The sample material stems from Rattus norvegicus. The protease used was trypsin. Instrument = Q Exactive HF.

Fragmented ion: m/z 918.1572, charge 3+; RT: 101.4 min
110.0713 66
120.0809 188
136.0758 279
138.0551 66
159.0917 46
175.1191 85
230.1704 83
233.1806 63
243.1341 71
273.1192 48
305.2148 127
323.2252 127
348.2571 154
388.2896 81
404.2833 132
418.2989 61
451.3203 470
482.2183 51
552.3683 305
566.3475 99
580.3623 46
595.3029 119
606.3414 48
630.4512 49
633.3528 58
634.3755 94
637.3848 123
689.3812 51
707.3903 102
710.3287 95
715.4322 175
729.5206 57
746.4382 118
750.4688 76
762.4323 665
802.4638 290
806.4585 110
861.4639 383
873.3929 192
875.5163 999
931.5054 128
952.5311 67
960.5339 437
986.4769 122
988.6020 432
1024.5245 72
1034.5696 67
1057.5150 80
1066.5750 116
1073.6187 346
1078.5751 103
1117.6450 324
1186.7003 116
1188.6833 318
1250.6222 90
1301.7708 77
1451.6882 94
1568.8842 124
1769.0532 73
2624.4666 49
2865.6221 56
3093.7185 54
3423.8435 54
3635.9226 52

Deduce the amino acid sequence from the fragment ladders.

The uncharged mass of the precursor at m/z 918.1572 (3+) is 2751.450 Da.

The y ions, taken from the C-terminus, build up from water plus a proton (19.018):
y1 451.3203: +432.3025 = K(+304.21)
y2 552.3683: +101.0480 = T
y3 715.4322: +163.0639 = Y
y4 802.4638: +87.0316 = S
y5 931.5054: +129.0416 = E
y6 1078.5751: +147.0697 = F
y8 1250.6222: +172.0471 = tentatively D + G, order unknown
y10 1451.6882: +201.0660 = tentatively N + S, order unknown
From the final y ion to the full peptide (MH+): 1300.77 = a gap, left open

b ions in order from the N-terminus, measured from a proton (1.007):
b1 404.2833: +403.2760 = V with the terminal +304.21
b3 634.3755: +230.0922 = tentatively E + T, or M + V, order unknown
b4 762.4323: +128.0568 = Q
b5 875.5163: +113.0840 = L/I
b6 988.6020: +113.0857 = L/I
b7 1117.6450: +129.0430 = E
b8 1188.6833: +71.0383 = A
b9 1301.7708: +113.0875 = L/I

Sequence with mass gaps: (tmtpro)-V[230.0922 Da]QLLEAL[201.0660 Da][172.0471 Da]FESYTK(tmtpro). Any L could be I.

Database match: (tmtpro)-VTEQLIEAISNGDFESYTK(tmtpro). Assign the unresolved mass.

230.0922: TE, 230.090 by calculation
201.0660: SN, 201.075 by calculation
172.0471: GD, 172.048 by calculation
The peptide's calculated mass is 2751.446 Da.

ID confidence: 0.99
Ion assignments: y1 +K(tmtpro) 451.3203, y2 +T 552.3683, y3 +Y 715.4322, y4 +S 802.4638, y5 +E 931.5054, y6 +F 1078.5751, y8 +GD 1250.6222, y10 +SN 1451.6882, b1 +(tmtpro)-V 404.2833, b3 +TE 634.3755, b4 +Q 762.4323, b5 +L 875.5163, b6 +I 988.6020, b7 +E 1117.6450, b8 +A 1188.6833, b9 +I 1301.7708, IE internal 243.1341, imm. F 120.0809, imm. Y 136.0758, intact tag 305.2148
Probable second peptide in the scan: (tmtpro)-QEAIDVLLLGNTLNSDLADK(tmtpro), charge 3, m/z 917.52; its peaks: y2 566.3475, b3 633.3528, y3 637.3848, b4 746.4382, y4 750.4688, b5 861.4639, y6 952.5311, b6 960.5339, y7 1066.5750, b7 1073.6187, b8 1186.7003